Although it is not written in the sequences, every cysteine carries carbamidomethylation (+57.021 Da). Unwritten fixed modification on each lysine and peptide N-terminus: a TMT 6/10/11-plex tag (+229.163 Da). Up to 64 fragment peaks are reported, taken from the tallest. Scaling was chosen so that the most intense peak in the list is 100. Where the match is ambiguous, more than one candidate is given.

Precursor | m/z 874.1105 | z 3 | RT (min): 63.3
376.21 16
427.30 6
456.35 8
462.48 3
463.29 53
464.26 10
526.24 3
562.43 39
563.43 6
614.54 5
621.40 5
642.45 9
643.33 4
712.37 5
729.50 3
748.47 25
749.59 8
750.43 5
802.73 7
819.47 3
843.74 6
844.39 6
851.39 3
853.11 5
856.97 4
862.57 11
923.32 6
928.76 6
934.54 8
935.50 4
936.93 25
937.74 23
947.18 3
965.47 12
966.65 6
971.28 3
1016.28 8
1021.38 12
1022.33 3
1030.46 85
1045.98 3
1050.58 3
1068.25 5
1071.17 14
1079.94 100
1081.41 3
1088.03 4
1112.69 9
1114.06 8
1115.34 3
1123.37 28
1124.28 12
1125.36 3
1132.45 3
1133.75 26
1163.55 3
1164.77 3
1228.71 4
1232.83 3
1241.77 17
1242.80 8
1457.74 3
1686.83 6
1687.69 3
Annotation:
1079.94	b15^2
1030.46	b14^2
463.29	y2
562.43	y3
1123.37	b16^2
936.93	b13^2
748.47	y4
1241.77	b8
376.21	y1
1021.38	b14-H2O^2 or b14-NH3^2
965.47	b6
464.26	y2 iso1
1112.69	b7
642.45	b4
749.59	y4 iso1
456.35	b2
1114.06	b16-H2O^2
934.54	y5
1242.80	b8 iso1
966.65	b6 iso1
563.43	y3 iso1
1686.83	b12
621.40	b8^2
935.50	y5 iso1
643.33	b4 iso1
1457.74	b10
819.47	y11-H2O^2
1163.55	y7
1687.69	b12 iso1
729.50	b10^2
ID: LISVCYFESENDWWVSK
Conf.: 99%
Alternatives: nothing close
Modifications: only the fixed ones | Molecular formula: C116[13C]8H180N24[15N]2O34S | Mass error: +0.4 ppm | Cleavages seen: 11 of 16 | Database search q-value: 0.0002 | Source protein: Actin-related protein 2/3 complex subunit 1A (ARPC1A, Q92747) | Protein's organism: Homo sapiens | Order not fixed by the main ion series: L1-I2, S3-V4, C5-Y6, S9-E10, N11-D12

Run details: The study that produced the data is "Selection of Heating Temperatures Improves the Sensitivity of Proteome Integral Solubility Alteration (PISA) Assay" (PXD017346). The specimen is from Homo sapiens. Peptides were produced with trypsin as the protease. Fragment spectra were generated by CID and measured on Orbitrap Fusion. The fragment scans are low resolution (about ±0.5 m/z).